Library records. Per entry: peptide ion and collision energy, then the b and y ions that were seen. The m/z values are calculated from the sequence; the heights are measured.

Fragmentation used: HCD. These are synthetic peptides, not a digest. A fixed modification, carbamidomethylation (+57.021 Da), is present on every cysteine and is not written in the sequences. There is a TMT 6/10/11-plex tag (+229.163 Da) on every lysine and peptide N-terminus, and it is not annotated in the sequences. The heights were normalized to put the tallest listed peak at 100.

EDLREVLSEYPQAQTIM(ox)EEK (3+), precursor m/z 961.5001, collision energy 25
m/z:376.276 | rel_int:31 | label:y1,
m/z:474.240 | rel_int:77 | label:b2,
m/z:505.318 | rel_int:31 | label:y2,
m/z:542.814 | rel_int:15 | label:b7(2+),
m/z:597.815 | rel_int:8 | label:y8(2+),
m/z:634.361 | rel_int:23 | label:y3,
m/z:650.851 | rel_int:46 | label:b9(2+),
m/z:710.371 | rel_int:100 | label:y10(2+),
m/z:732.383 | rel_int:100 | label:b10(2+),
m/z:780.909 | rel_int:15 | label:b11(2+),
m/z:781.396 | rel_int:62 | label:y4,
m/z:791.903 | rel_int:23 | label:y11(2+),
m/z:844.938 | rel_int:38 | label:b12(2+),
m/z:880.457 | rel_int:62 | label:b13(2+),
m/z:894.480 | rel_int:31 | label:y5,
m/z:944.486 | rel_int:85 | label:b14(2+),
m/z:956.482 | rel_int:69 | label:y14(2+),
m/z:995.010 | rel_int:62 | label:b15(2+),
m/z:995.528 | rel_int:100 | label:y6,
m/z:1051.552 | rel_int:62 | label:b16(2+),
m/z:1084.620 | rel_int:15 | label:b7,
m/z:1123.587 | rel_int:31 | label:y7,
m/z:1125.070 | rel_int:23 | label:b17(2+),
m/z:1189.591 | rel_int:23 | label:b18(2+),
m/z:1194.624 | rel_int:15 | label:y8,
m/z:1205.130 | rel_int:85 | label:y18(2+),
m/z:1254.112 | rel_int:23 | label:b19(2+),
m/z:1300.695 | rel_int:15 | label:b9,
m/z:1419.735 | rel_int:31 | label:y10,
m/z:1463.758 | rel_int:38 | label:b10

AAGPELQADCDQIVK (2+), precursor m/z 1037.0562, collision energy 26
m/z:376.276 | rel_int:50 | label:y1,
m/z:716.487 | rel_int:100 | label:y4,
m/z:991.544 | rel_int:50 | label:y6,
m/z:1082.568 | rel_int:50 | label:b9,
m/z:1357.625 | rel_int:50 | label:b11

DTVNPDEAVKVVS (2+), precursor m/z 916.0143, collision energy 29
m/z:345.197 | rel_int:35 | label:b1,
m/z:446.245 | rel_int:33 | label:b2,
m/z:545.313 | rel_int:38 | label:b3,
m/z:659.356 | rel_int:65 | label:b4,
m/z:661.445 | rel_int:21 | label:y4,
m/z:756.409 | rel_int:4 | label:b5,
m/z:760.513 | rel_int:7 | label:y5,
m/z:764.425 | rel_int:89 | label:b10(2+),
m/z:813.959 | rel_int:91 | label:b11(2+),
m/z:831.550 | rel_int:11 | label:y6,
m/z:863.493 | rel_int:100 | label:b12(2+),
m/z:871.436 | rel_int:28 | label:b6,
m/z:960.593 | rel_int:20 | label:y7,
m/z:1000.478 | rel_int:9 | label:b7,
m/z:1071.516 | rel_int:8 | label:b8,
m/z:1075.620 | rel_int:3 | label:y8,
m/z:1170.584 | rel_int:8 | label:b9,
m/z:1172.672 | rel_int:27 | label:y9,
m/z:1286.715 | rel_int:12 | label:y10,
m/z:1385.784 | rel_int:3 | label:y11,
m/z:1486.831 | rel_int:4 | label:y12

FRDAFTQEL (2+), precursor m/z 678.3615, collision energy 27
m/z:132.102 | rel_int:3 | label:y1,
m/z:261.145 | rel_int:3 | label:y2,
m/z:360.206 | rel_int:1 | label:b4(2+),
m/z:377.239 | rel_int:1 | label:b1,
m/z:389.203 | rel_int:4 | label:y3,
m/z:433.740 | rel_int:4 | label:b5(2+),
m/z:484.264 | rel_int:6 | label:b6(2+),
m/z:490.251 | rel_int:3 | label:y4,
m/z:533.340 | rel_int:2 | label:b2,
m/z:548.293 | rel_int:28 | label:b7(2+),
m/z:612.814 | rel_int:100 | label:b8(2+),
m/z:648.367 | rel_int:24 | label:b3,
m/z:708.356 | rel_int:7 | label:y6,
m/z:719.404 | rel_int:1 | label:b4,
m/z:866.472 | rel_int:3 | label:b5,
m/z:967.520 | rel_int:3 | label:b6,
m/z:1095.578 | rel_int:5 | label:b7,
m/z:1224.621 | rel_int:1 | label:b8

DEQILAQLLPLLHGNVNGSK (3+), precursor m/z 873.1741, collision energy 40
m/z:345.197 | rel_int:10 | label:b1,
m/z:376.276 | rel_int:16 | label:y1,
m/z:463.308 | rel_int:10 | label:y2,
m/z:474.240 | rel_int:13 | label:b2,
m/z:520.329 | rel_int:22 | label:y3,
m/z:521.286 | rel_int:18 | label:y8(2+),
m/z:577.828 | rel_int:3 | label:y9(2+),
m/z:602.298 | rel_int:59 | label:b3,
m/z:634.372 | rel_int:39 | label:y4,
m/z:682.896 | rel_int:9 | label:y11(2+),
m/z:715.382 | rel_int:100 | label:b4,
m/z:733.441 | rel_int:17 | label:y5,
m/z:739.438 | rel_int:1 | label:y12(2+),
m/z:828.466 | rel_int:63 | label:b5,
m/z:847.484 | rel_int:17 | label:y6,
m/z:857.509 | rel_int:1 | label:b13(2+),
m/z:899.504 | rel_int:60 | label:b6,
m/z:904.505 | rel_int:63 | label:y7,
m/z:1027.562 | rel_int:81 | label:b7,
m/z:1041.564 | rel_int:32 | label:y8,
m/z:1140.646 | rel_int:39 | label:b8,
m/z:1154.648 | rel_int:9 | label:y9,
m/z:1253.730 | rel_int:22 | label:b9,
m/z:1267.732 | rel_int:3 | label:y10,
m/z:1364.785 | rel_int:19 | label:y11,
m/z:1463.867 | rel_int:2 | label:b11,
m/z:1477.869 | rel_int:2 | label:y12,
m/z:1590.953 | rel_int:1 | label:y13

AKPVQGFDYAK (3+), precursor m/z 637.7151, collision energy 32
m/z:301.207 | rel_int:9 | label:b1,
m/z:329.736 | rel_int:29 | label:b2(2+),
m/z:376.276 | rel_int:22 | label:y1,
m/z:378.263 | rel_int:3 | label:b3(2+),
m/z:427.797 | rel_int:28 | label:b4(2+),
m/z:447.313 | rel_int:25 | label:y2,
m/z:491.826 | rel_int:52 | label:b5(2+),
m/z:520.337 | rel_int:28 | label:b6(2+),
m/z:593.871 | rel_int:25 | label:b7(2+),
m/z:610.376 | rel_int:53 | label:y3,
m/z:627.340 | rel_int:4 | label:y9(2+),
m/z:651.385 | rel_int:100 | label:b8(2+),
m/z:658.465 | rel_int:12 | label:b2,
m/z:725.403 | rel_int:28 | label:y4,
m/z:732.916 | rel_int:15 | label:b9(2+),
m/z:768.435 | rel_int:13 | label:b10(2+),
m/z:805.969 | rel_int:15 | label:y10(2+),
m/z:854.586 | rel_int:6 | label:b4,
m/z:872.472 | rel_int:9 | label:y5,
m/z:929.493 | rel_int:34 | label:y6,
m/z:982.645 | rel_int:3 | label:b5,
m/z:1057.552 | rel_int:9 | label:y7,
m/z:1156.620 | rel_int:3 | label:y8,
m/z:1253.673 | rel_int:18 | label:y9,
m/z:1301.762 | rel_int:4 | label:b8

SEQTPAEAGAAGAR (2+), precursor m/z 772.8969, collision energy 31
m/z:175.119 | rel_int:1 | label:y1,
m/z:446.245 | rel_int:2 | label:b2,
m/z:573.310 | rel_int:3 | label:y7,
m/z:574.303 | rel_int:2 | label:b3,
m/z:675.351 | rel_int:3 | label:b4,
m/z:772.404 | rel_int:11 | label:b5,
m/z:773.390 | rel_int:100 | label:y9,
m/z:870.443 | rel_int:4 | label:y10,
m/z:971.490 | rel_int:1 | label:y11,
m/z:972.484 | rel_int:2 | label:b7,
m/z:1099.549 | rel_int:1 | label:y12

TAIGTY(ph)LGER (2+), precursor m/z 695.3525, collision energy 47
m/z:175.119 | rel_int:100 | label:y1,
m/z:304.162 | rel_int:12 | label:y2,
m/z:331.218 | rel_int:61 | label:b1,
m/z:361.183 | rel_int:17 | label:y3,
m/z:402.255 | rel_int:73 | label:b2,
m/z:474.267 | rel_int:9 | label:y4,
m/z:515.339 | rel_int:23 | label:b3,
m/z:572.361 | rel_int:23 | label:b4,
m/z:673.408 | rel_int:19 | label:b5,
m/z:875.366 | rel_int:4 | label:y7,
m/z:916.438 | rel_int:2 | label:b6,
m/z:988.450 | rel_int:2 | label:y8

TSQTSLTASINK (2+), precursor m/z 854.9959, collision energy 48
m/z:331.218 | rel_int:100 | label:b1,
m/z:376.276 | rel_int:76 | label:y1,
m/z:418.250 | rel_int:77 | label:b2,
m/z:490.319 | rel_int:49 | label:y2,
m/z:546.308 | rel_int:87 | label:b3,
m/z:647.356 | rel_int:50 | label:b4,
m/z:690.435 | rel_int:19 | label:y4,
m/z:734.388 | rel_int:65 | label:b5,
m/z:761.472 | rel_int:9 | label:y5,
m/z:847.472 | rel_int:20 | label:b6,
m/z:862.520 | rel_int:7 | label:y6,
m/z:948.520 | rel_int:20 | label:b7

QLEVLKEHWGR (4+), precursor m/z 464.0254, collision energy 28
m/z:175.119 | rel_int:8 | label:y1,
m/z:232.140 | rel_int:17 | label:y2,
m/z:278.143 | rel_int:25 | label:y4(2+),
m/z:342.664 | rel_int:6 | label:y5(2+),
m/z:347.865 | rel_int:12 | label:y6(3+),
m/z:358.229 | rel_int:38 | label:b1,
m/z:385.559 | rel_int:27 | label:y7(3+),
m/z:418.220 | rel_int:75 | label:y3,
m/z:418.582 | rel_int:50 | label:y8(3+),
m/z:461.596 | rel_int:5 | label:y9(3+),
m/z:471.313 | rel_int:57 | label:b2,
m/z:479.294 | rel_int:28 | label:b8(3+),
m/z:499.291 | rel_int:3 | label:y10(3+),
m/z:521.293 | rel_int:96 | label:y6(2+),
m/z:541.320 | rel_int:4 | label:b9(3+),
m/z:555.279 | rel_int:40 | label:y4,
m/z:560.328 | rel_int:5 | label:b10(3+),
m/z:577.835 | rel_int:100 | label:y7(2+),
m/z:585.387 | rel_int:42 | label:b6(2+),
m/z:600.355 | rel_int:93 | label:b3,
m/z:627.369 | rel_int:60 | label:y8(2+),
m/z:649.908 | rel_int:66 | label:b7(2+),
m/z:684.321 | rel_int:25 | label:y5,
m/z:691.891 | rel_int:13 | label:y9(2+),
m/z:699.424 | rel_int:46 | label:b4,
m/z:718.437 | rel_int:7 | label:b8(2+),
m/z:748.433 | rel_int:5 | label:y10(2+)

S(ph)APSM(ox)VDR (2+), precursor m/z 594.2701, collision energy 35
m/z:175.119 | rel_int:100 | label:y1,
m/z:290.146 | rel_int:8 | label:y2,
m/z:389.214 | rel_int:5 | label:y3,
m/z:397.169 | rel_int:39 | label:b1,
m/z:468.206 | rel_int:13 | label:b2,
m/z:652.290 | rel_int:5 | label:b4,
m/z:720.334 | rel_int:22 | label:y6,
m/z:791.372 | rel_int:14 | label:y7,
m/z:799.326 | rel_int:3 | label:b5,
m/z:1013.421 | rel_int:9 | label:b7